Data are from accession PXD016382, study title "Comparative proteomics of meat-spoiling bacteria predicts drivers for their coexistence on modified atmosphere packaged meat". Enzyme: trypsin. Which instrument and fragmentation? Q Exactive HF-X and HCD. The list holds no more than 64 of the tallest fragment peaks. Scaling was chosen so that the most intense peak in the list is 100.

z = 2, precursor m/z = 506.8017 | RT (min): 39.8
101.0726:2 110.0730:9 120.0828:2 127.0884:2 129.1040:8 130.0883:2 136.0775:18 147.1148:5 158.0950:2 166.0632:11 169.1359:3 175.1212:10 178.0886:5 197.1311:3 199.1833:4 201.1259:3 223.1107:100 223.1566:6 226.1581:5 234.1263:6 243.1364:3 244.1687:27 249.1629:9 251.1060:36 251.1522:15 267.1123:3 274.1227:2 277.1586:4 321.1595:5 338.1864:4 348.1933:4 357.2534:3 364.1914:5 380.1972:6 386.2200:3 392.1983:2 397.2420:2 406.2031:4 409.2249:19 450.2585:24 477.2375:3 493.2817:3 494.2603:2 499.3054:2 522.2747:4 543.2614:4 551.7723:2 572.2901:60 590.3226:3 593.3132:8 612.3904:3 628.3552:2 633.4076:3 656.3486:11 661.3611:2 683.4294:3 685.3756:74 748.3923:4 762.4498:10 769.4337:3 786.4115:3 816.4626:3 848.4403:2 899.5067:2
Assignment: ILAD(cam)WLPK
Certainty: 0.30
Close rivals: (cam)-ILADWLPK, 0.05
Measured neutral mass: 1011.589 Da
Identified fragments for the first candidate: 147.11 [y(1)] | 244.17 [y(2)] | 357.25 [y(3)] | 899.51 [y(7)] | 450.26 [y(7) 2+] | 656.35 [b(5)] | 769.43 [b(6)] | 129.10 [y(1)-H2O] | 130.09 [y(1)-NH3] | 226.16 [y(2)-H2O] | 199.18 [a(2)] | 628.36 [a(5)]